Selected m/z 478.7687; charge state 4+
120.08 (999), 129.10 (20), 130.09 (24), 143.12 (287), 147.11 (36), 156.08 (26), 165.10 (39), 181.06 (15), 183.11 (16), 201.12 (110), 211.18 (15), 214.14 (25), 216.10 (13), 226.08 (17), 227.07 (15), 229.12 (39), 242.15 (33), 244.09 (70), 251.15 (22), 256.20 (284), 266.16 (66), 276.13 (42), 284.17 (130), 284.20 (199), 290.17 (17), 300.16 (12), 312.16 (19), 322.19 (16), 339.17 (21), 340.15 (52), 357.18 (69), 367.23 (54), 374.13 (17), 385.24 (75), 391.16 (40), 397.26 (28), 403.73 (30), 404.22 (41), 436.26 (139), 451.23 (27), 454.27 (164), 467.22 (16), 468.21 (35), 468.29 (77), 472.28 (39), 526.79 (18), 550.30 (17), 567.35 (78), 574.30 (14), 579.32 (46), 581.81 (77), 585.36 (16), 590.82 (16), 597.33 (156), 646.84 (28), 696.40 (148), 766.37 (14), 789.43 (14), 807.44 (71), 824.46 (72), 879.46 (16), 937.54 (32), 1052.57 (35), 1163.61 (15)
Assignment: (cam)-LLTSLFQDLQVEALHK
Estimated confidence: 0.70
Also possible: none found
Measured neutral mass: 1911.046 Da
Peak assignments:
imm F: 120.08
y1-18: 129.10
y1-17: 130.09
a1: 143.12
y1: 147.11
int. SL-18: 183.11
int. SL: 201.12
int. QD-28: 216.10
int. DL: 229.12
int. LQ: 242.15
int. QD: 244.09
int. LH: 251.15
a2: 256.20
y2-18: 266.16
int. FQ: 276.13
y2: 284.17
b2: 284.20
y5-18(2+): 290.17
int. VEA: 300.16
int. ALH: 322.19
int. QDL: 357.18
b3-18: 367.23
b3: 385.24
int. FQD: 391.16
y3: 397.26
y7-18(2+): 403.73
y7-17(2+): 404.22
int. EALH: 451.23
b4-18: 454.27
y4: 468.29
b4: 472.28
y9(2+): 526.79
b5-18: 567.35
y5-18: 579.32
y10-18(2+): 581.81
b5: 585.36
y10(2+): 590.82
y5: 597.33
y6: 696.40
y7-17: 807.44
y7: 824.46
y8: 937.54
y9: 1052.57
y10-17: 1163.61

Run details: Proteolytic enzyme: trypsin. Fragmentation by HCD; spectra measured on Orbitrap Exploris 480.